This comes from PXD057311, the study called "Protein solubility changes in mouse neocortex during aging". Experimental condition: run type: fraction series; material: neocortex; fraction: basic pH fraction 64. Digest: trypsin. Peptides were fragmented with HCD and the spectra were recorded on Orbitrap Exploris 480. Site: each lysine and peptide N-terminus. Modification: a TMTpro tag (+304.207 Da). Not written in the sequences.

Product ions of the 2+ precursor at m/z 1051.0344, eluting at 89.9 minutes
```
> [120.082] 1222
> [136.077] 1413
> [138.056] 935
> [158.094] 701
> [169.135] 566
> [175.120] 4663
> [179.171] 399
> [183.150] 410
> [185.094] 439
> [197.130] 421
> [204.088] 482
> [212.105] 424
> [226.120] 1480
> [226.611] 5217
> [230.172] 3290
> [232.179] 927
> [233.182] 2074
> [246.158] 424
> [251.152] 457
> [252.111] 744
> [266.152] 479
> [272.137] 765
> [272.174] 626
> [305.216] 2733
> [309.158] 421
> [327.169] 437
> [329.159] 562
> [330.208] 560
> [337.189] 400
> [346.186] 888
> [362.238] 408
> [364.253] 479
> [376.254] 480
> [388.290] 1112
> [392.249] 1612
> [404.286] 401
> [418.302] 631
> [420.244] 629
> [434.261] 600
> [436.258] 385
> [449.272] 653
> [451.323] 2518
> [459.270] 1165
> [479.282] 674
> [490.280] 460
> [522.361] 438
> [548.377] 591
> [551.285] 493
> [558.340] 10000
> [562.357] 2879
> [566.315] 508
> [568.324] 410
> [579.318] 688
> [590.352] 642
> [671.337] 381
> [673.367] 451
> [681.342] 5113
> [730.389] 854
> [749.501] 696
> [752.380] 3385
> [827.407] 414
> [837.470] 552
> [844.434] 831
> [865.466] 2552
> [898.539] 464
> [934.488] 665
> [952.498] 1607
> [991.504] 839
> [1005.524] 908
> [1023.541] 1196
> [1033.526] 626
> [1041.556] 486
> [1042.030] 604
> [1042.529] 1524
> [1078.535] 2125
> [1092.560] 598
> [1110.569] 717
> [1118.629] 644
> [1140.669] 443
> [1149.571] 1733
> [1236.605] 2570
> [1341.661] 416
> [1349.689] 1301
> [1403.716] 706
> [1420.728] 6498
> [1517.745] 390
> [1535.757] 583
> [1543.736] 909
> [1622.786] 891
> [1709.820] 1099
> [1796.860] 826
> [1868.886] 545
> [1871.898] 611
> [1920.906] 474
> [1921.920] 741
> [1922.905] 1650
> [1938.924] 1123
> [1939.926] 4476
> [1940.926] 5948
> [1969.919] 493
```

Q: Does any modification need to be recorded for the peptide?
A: Nope.

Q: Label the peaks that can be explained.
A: y1 +R (175.120), y3 +GN (346.186), y4 +L (459.270), y5 +V (558.340), y6 +D (673.367), y7 +G (730.389), y8 +N (844.434), y9 +F (991.504), y10 +S (1078.535), y11 +A (1149.571), y12 +S (1236.605), y13 +L (1349.689), y14 +A (1420.728), y15 +D (1535.757), y16 +S (1622.786), y17 +S (1709.820), b1 +S (392.249), b2 +S (479.282), b3 +S (566.315), b4 +D (681.342), b5 +A (752.380), b6 +L (865.466), b7 +S (952.498), b8 +A (1023.541), b9 +S (1110.569), b13 (1543.736), y1-NH3 (158.094), y2-NH3 (272.137), y3-NH3 (329.159), y8-NH3 (827.407), y15-H2O (1517.745), b7-H2O (934.488), b8-H2O (1005.524), b9-H2O (1092.560), a1 (364.253), a6 (837.470), precursor-H2O 2+ (1042.030), precursor-NH3 2+ (1042.529), imm(F) (120.082), whole tag (305.216)

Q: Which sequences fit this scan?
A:
1. SSSDALSASFNGDVLGNR (prob. 99%)

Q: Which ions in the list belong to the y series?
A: y1, y3, y4, y5, y6, y7, y8, y9, y10, y11, y12, y13, y14, y15, y16 and y17.